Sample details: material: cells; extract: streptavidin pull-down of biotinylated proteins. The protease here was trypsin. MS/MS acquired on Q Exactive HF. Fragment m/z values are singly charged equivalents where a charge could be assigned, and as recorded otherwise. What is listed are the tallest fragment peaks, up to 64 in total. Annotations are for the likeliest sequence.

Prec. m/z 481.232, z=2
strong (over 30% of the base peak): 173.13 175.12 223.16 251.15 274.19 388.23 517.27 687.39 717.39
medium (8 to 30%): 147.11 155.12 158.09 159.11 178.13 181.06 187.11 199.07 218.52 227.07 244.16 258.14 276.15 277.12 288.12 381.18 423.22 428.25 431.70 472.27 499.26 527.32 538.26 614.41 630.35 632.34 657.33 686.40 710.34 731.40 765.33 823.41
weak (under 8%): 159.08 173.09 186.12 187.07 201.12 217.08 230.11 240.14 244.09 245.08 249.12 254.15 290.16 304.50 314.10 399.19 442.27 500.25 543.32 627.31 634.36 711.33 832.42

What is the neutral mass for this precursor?
Neutral mass: 960.449 Da; formula: (m/z − 1.00728) × 2.

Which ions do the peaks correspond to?
ion	m/z
y(1) +R	175.12
y(2) +V	274.19
y(3) +N	388.23
y(4) +E	517.27
y(5) +I	630.35
y(6) +S	717.39
y(7) +D	832.42
b(2) +ED	245.08
y(1)-NH3	158.09
y(4)-H2O	499.26
y(4)-NH3	500.25
b(2)-H2O	227.07
b(3)-H2O	314.10
a(2)	217.08

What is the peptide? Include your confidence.
EDSIENVR
Match confidence: near certain
Lower-ranked matches: n/a